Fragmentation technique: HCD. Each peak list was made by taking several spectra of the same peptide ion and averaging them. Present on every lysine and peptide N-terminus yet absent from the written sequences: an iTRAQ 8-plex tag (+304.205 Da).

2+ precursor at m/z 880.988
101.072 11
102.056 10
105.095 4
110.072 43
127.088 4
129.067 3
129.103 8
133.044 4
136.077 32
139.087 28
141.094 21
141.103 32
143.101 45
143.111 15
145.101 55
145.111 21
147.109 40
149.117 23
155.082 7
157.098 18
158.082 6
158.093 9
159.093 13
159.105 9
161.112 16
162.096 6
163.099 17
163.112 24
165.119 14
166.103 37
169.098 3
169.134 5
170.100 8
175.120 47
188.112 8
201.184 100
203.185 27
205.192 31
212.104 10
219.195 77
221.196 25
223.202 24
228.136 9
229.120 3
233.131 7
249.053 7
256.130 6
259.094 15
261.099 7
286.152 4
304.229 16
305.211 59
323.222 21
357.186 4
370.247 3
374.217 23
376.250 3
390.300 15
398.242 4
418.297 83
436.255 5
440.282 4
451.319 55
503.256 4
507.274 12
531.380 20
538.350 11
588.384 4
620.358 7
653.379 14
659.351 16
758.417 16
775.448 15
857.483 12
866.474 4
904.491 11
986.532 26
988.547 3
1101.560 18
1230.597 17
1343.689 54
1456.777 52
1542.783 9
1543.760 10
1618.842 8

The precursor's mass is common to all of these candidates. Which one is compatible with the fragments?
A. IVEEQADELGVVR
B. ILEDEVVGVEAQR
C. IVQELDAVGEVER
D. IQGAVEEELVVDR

It's B: ILEDEVVGVEAQR. Ion matches (b and y): 5 for A, 14 for B, 3 for C and 3 for D.

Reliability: 99%
Peak identities: [(175.120, "y1+"), (374.217, "y3+"), (503.256, "y4+"), (659.351, "y6+"), (758.417, "y7+"), (857.483, "y8+"), (986.532, "y9+"), (1101.560, "y10+"), (1230.597, "y11+"), (1343.689, "y12+"), (418.297, "b1+"), (531.380, "b2+"), (775.448, "b4+"), (904.491, "b5+"), (158.093, "y1-NH3+"), (286.152, "y2-NH3+"), (357.186, "y3-NH3+"), (390.300, "a1+"), (101.072, "imm Q"), (102.056, "imm E"), (305.211, "whole tag")]